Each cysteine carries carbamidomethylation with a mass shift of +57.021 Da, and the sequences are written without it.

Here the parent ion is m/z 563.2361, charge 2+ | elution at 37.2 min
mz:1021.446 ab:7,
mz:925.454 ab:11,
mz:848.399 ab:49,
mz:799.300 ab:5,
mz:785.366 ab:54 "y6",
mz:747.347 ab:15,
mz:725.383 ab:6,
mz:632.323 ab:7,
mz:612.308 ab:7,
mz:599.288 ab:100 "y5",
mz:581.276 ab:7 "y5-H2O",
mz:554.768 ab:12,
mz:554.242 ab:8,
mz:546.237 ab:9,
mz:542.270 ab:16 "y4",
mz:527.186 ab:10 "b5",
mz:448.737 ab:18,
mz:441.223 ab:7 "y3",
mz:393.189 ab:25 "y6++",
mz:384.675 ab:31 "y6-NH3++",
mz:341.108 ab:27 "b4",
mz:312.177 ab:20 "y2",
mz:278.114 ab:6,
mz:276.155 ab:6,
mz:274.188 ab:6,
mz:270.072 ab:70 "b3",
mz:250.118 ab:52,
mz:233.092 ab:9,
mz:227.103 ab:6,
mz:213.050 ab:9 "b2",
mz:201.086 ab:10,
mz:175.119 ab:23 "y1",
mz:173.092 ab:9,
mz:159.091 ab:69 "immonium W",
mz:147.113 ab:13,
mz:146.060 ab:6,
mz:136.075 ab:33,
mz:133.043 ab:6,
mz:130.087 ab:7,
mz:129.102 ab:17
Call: DN(-nh3)GAWGTEHR [favoured]

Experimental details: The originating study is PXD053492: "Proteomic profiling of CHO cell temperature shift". Biological source: Cricetulus griseus. The sample: strain: CHO-K1 (monoclonal antibody producing); material: cells; medium: SFM-II; treatment: temperature shift to 31 °C. Protease for the digest: trypsin. Acquired on Orbitrap Eclipse with HCD.